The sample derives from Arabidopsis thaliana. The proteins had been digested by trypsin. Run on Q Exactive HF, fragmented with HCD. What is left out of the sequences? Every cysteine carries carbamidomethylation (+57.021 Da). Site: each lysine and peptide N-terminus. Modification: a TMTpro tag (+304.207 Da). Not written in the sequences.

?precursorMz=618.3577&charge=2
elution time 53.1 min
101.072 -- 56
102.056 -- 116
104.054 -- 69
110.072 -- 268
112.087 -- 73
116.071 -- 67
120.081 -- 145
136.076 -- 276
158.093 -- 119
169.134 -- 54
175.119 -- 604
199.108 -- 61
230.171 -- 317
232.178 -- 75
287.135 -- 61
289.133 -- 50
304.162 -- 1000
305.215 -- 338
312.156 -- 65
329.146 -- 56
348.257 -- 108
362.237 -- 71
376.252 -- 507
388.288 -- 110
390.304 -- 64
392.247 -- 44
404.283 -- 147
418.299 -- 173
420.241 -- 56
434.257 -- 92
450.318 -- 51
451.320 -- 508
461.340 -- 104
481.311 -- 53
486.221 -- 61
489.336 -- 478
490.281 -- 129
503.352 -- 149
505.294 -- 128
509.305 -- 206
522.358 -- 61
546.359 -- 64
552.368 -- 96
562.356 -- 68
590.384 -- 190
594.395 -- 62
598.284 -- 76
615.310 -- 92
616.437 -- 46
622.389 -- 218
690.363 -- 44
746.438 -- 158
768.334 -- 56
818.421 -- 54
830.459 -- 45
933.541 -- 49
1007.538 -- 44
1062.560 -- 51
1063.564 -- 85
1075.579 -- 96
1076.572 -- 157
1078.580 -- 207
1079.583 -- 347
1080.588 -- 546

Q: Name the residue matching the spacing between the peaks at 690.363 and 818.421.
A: Between the peaks lies a gap of 128.058, matching glutamine (Q), for which the residue mass is 128.059.

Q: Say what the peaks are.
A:
y1	175.12
y4	490.28
y6	690.36
y7	818.42
b1	418.30
b2	546.36
b4	746.44
y1-17	158.09
y2-17	289.13
a1	390.30
imm Q	101.07
imm E	102.06
imm M	104.05
imm R-17	112.09
tag ion	305.22

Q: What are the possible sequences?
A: LQAEIAMR
Conf.: secure

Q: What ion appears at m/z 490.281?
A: The annotation at m/z 490.281 is y4, which stands for the last 4 residues (IAMR), charge 1+.

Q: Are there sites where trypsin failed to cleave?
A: Missed cleavages: none.